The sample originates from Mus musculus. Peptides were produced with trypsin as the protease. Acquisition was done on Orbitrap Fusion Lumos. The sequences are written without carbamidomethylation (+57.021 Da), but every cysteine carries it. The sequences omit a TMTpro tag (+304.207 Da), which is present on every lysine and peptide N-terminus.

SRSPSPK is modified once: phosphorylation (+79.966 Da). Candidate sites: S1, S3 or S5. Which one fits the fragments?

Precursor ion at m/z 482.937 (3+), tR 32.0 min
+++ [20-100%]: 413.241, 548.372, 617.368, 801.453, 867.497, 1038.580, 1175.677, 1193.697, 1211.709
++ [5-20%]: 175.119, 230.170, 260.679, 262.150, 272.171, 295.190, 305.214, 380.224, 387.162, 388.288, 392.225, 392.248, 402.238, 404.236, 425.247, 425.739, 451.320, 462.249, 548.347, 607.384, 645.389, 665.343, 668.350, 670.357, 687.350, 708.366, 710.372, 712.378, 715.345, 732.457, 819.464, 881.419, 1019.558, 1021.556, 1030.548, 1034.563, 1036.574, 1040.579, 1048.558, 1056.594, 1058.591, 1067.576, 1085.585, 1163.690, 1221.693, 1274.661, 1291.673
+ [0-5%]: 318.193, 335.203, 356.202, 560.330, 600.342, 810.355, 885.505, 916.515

S3 accounts for b1 at 392.248 and b2 at 548.347, which S1 cannot do. There is a fit between b3 at 715.345 and y4 at 732.457 and S3, and none between b3 at 715.345 and y4 at 732.457 and S5. So it is S3: SRS[Phospho]PSPK.

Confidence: very likely, 95%
Matched peaks:
  305.214 cleaved tag
  392.248 b1
  451.320 y1
  548.347 b2
  548.372 y2
  617.368 b3-H3PO4
  687.350 a3
  715.345 b3
  732.457 y4
  801.453 b5-H3PO4
  881.419 b5-H2O